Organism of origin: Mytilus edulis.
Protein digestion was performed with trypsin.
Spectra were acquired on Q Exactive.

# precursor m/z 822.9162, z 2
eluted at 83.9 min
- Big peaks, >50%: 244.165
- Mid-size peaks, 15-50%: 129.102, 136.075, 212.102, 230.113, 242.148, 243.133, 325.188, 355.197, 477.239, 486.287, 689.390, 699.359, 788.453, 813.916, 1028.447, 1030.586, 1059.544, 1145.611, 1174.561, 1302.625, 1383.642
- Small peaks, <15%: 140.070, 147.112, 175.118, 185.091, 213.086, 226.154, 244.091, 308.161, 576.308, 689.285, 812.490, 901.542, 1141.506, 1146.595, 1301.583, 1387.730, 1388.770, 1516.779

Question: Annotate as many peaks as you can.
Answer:
- y1-H2O, 129.102
- y1, 147.112
- b2-H2O, 212.102
- b2-NH3, 213.086
- y2-H2O, 226.154
- b2, 230.113
- int. LQ, 242.148
- int. LE, 243.133
- int. QD, 244.091
- y2, 244.165
- b3-H2O, 325.188
- y3-H2O, 355.197
- y4, 486.287
- y12-H2O²⁺, 699.359
- y7, 812.490
- parent-H2O²⁺, 813.916
- b9-H2O, 1028.447
- y9, 1059.544
- y10, 1174.561
- y11, 1302.625
- b12-H2O, 1383.642
- y13, 1516.779

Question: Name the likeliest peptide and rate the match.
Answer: {"QTLQDSC(cam)VNILEPK": "confident, 99%"}

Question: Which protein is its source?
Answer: SRPR (MEDL_50233, A0A8S3TVZ5), residues 347 to 360.